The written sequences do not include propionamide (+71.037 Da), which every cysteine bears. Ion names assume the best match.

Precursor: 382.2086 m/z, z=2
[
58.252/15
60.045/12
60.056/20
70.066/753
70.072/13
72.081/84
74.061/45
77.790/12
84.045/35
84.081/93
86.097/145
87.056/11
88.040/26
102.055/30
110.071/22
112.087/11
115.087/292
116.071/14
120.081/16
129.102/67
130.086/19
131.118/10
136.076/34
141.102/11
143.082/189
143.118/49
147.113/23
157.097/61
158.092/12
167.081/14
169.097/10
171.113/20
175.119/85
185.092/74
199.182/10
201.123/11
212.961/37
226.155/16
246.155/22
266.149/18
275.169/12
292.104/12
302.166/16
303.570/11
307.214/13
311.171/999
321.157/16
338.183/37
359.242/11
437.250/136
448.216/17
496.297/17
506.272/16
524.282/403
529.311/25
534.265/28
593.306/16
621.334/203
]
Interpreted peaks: 175.119 y_1 | 338.183 y_2 | 437.250 y_3 | 524.282 y_4 | 621.334 y_5 | 311.171 y_5^2 | 143.082 b_2 | 158.092 y_1-NH3 | 321.157 y_2-NH3 | 506.272 y_4-H2O | 302.166 y_5-H2O^2 | 115.087 a_2 | 141.102 internal-AP-CO | 157.097 internal-PS-CO | 167.081 internal-PS-H2O | 169.097 internal-AP | 185.092 internal-PS | 60.045 Imm-S | 70.066 Imm-P | 72.081 Imm-V | 112.087 Imm-R-NH3 | 136.076 Imm-Y
Candidate: AAPSVYR
Assignment confidence: 0.98
Elemental formula: C34H54N10O10; Precursor mass error: +0.3 ppm; Bonds covered: 5 of 6; Taxon: Bos taurus; Peptide ends: one end was not made by the enzyme; Order not shown by the fragments: none

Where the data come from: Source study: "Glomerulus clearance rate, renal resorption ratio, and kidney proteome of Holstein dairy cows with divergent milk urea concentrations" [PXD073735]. The sample is from Bos taurus. Recorded for this sample: strain: German Holstein; material: kidney cortex and medulla; medium: total mixed ration, 15% crude protein. Peptides were generated by digestion with trypsin. The instrument in this experiment was Q Exactive HF.